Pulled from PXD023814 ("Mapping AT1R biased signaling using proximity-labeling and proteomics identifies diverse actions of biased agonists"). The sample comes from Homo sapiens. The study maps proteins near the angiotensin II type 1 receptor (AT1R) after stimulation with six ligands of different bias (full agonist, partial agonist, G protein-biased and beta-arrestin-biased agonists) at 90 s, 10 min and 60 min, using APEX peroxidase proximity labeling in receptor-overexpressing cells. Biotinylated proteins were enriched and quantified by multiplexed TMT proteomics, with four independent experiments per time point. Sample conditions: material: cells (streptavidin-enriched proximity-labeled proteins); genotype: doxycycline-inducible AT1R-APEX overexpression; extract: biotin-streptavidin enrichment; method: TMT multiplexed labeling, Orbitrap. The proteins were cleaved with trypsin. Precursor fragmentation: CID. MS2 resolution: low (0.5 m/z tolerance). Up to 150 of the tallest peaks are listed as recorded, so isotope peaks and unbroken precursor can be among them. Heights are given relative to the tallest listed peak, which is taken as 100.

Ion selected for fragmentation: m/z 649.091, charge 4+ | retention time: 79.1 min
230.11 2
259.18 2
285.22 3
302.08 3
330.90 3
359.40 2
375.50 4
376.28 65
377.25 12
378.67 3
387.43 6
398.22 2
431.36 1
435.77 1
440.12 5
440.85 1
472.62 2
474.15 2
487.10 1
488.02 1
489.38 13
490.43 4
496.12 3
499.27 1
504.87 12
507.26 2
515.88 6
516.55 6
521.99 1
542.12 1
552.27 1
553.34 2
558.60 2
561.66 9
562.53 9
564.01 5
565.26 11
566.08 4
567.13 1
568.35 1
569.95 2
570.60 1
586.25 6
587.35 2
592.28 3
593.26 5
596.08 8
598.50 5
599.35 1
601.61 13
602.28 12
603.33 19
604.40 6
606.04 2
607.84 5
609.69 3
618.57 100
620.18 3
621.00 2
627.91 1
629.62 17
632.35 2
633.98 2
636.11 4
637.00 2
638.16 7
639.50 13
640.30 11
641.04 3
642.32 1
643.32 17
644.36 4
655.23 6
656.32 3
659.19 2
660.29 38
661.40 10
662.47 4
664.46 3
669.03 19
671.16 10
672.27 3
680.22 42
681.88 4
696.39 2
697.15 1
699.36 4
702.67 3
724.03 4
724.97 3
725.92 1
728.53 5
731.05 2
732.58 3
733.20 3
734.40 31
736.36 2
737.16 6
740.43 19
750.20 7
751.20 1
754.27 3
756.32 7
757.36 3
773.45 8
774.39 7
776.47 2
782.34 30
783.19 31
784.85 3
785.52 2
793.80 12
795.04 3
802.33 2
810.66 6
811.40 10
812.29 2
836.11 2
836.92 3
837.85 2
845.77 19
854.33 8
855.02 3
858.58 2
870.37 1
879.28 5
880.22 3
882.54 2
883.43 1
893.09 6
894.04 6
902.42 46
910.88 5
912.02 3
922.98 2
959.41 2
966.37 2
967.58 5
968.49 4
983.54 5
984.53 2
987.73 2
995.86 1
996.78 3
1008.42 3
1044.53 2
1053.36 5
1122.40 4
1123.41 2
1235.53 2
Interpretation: [TMT6plex]-EDEM[Oxidation]EENLTQVGSILGNLK[TMT6plex] (99%)
Formula: C104[13C]8H187N25[15N]2O40S
Bond coverage: 13 of 18
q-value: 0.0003
Protein's organism: Homo sapiens
Measured neutral mass: 2592.335 Da
Assigned peaks: 376.28 (y1), 377.25 (y1 13C), 474.15 (b2), 489.38 (y2), 490.43 (y2 13C), 504.87 (b6++), 565.26 (y9++), 603.33 (b3 or y3), 618.57 (b8++), 629.62 (y10++), 643.32 (y4-NH3), 644.36 (y4-NH3 13C), 660.29 (y4), 661.40 (y4 13C), 669.03 (b9++), 671.16 (y11-H2O++), 680.22 (y11++), 773.45 (y5), 782.34 (b11++), 793.80 (y13++), 854.33 (b13++), 879.28 (b5), 880.22 (b5 13C), 1008.42 (b6), 1122.40 (b7), 1123.41 (b7 13C)